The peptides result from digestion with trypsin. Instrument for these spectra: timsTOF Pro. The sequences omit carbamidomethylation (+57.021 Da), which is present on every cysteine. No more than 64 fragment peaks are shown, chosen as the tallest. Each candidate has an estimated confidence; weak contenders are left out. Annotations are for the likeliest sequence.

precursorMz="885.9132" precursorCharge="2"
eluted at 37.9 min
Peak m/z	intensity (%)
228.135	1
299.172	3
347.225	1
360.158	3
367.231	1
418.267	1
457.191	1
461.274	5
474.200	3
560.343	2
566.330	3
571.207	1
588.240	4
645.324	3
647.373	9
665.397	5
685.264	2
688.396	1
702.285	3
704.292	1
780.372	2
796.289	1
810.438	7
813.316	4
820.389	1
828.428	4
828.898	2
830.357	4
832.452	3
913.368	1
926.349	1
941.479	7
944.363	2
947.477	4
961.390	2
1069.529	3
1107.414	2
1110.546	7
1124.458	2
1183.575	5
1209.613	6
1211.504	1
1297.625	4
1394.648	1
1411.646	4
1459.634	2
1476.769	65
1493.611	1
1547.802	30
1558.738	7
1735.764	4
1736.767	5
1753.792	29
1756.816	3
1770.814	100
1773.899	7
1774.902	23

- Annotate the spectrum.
  y3 at 347.225 | y4 at 461.274 | y5 at 560.343 | y6 at 647.373 | y7 at 810.438 | y8 at 941.479 | y9 at 1069.529 | y10 at 1183.575 | y11 at 1297.625 | y12 at 1411.646 | y13 at 1558.738 | b3 at 360.158 | b4 at 474.200 | b5 at 588.240 | b6 at 702.285 | b7 at 830.357 | b8 at 961.390 | b9 at 1124.458 | y12-NH3 at 1394.648 | b5-NH3 at 571.207 | b6-NH3 at 685.264 | b7-NH3 at 813.316 | b8-NH3 at 944.363 | b9-NH3 at 1107.414 | b13-H2O at 1493.611 | precursor at 1770.814

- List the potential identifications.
  DPFNNNQMYSVNSIK
How sure: 0.99

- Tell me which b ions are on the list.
  b3, b4, b5, b6, b7, b8 and b9.

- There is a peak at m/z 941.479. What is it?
  At m/z 941.479: y8, corresponding to the last 8 residues (MYSVNSIK), charge 1+.

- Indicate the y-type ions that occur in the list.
  y3, y4, y5, y6, y7, y8, y9, y10, y11, y12 and y13.

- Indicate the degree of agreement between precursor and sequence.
  m/z calculated: 885.9094. Resulting error: +4.3 ppm.